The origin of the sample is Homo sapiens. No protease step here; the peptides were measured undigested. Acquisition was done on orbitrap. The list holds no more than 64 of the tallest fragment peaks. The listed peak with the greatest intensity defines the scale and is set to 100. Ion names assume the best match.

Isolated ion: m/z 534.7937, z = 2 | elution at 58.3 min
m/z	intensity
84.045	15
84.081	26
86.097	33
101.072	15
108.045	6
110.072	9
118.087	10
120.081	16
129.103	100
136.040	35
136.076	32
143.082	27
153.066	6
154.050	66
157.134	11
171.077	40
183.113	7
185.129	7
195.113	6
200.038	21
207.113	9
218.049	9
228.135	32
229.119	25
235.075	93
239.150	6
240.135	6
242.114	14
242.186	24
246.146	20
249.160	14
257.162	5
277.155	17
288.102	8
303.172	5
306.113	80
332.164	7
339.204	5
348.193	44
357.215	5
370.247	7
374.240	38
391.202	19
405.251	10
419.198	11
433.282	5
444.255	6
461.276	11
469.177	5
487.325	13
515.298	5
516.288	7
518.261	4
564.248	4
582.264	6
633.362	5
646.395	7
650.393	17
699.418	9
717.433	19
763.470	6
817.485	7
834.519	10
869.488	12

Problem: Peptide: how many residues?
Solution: Its length is 9 residues.

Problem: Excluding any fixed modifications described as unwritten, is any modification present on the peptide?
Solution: Yes. Present: oxidation on M2.

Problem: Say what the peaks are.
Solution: 118.087 y1, 246.146 y2, 374.240 y3, 487.325 y4, 650.393 y5, 763.470 y6, 834.519 y7, 235.075 b2, 306.113 b3, 419.198 b4, 582.264 b5, 228.135 y2-H2O, 229.119 y2-NH3, 357.215 y3-NH3, 633.362 y5-NH3, 817.485 y7-NH3, 171.077 b2-CH4SO, 242.114 b3-CH4SO, 288.102 b3-H2O, 518.261 b5-CH4SO, 564.248 b5-H2O, 391.202 a4, 332.164 internal M[Oxidation]AI, 348.193 internal AIY, 370.247 internal LKQ, 405.251 internal YLK, 461.276 internal AIYL, 84.045 imm Q-NH3, 84.081 imm K-NH3, 86.097 imm L/I, 101.072 imm Q, 136.076 imm Y

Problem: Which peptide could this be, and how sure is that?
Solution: SM[Oxidation]AIYLKQV 0.99

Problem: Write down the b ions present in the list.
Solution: b2, b3, b4 and b5.

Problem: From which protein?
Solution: Bile acid-CoA:amino acid N-acyltransferase (BAAT, Q14032), residues 243 to 251.